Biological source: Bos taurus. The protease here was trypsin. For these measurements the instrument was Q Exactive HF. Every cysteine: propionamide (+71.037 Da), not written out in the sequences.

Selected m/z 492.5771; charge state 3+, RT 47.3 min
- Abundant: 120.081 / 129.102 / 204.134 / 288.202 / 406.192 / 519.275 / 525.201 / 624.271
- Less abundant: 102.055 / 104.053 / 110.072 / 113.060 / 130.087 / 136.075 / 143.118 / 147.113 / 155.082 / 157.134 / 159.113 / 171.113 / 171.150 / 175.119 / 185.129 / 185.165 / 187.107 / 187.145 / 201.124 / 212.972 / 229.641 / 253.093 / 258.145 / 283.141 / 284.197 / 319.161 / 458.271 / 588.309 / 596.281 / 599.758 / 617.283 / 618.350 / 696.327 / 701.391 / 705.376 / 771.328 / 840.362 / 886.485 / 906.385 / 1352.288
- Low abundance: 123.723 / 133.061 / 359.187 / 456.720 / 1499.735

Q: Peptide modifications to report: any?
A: Yes, it bears deamidation on N12.

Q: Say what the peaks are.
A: 147.113 [y1 +K]; 204.134 [y2 +G]; 319.161 [y3 +N(+0.98)]; 406.192 [y4 +S]; 519.275 [y5 +I]; 618.350 [y6 +V]; 705.376 [y7 +S]; 253.093 [b2 +DH]; 525.201 [b5 +SGQ]; 624.271 [b6 +V]; 129.102 [y1-H2O]; 130.087 [y1-NH3]; 187.107 [y2-NH3]; 840.362 [b8-H2O]; 596.281 [a6]; 201.124 [internal-IS]; 110.072 [Imm-H]; 120.081 [Imm-F]

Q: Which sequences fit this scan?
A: DHSGQVFSVISN(+0.98)GK (secure)

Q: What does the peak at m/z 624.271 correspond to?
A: Ion: b6. m/z: 624.271. Corresponds to the first 6 residues (DHSGQV), charge 1+.

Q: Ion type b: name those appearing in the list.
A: b2, b5 and b6.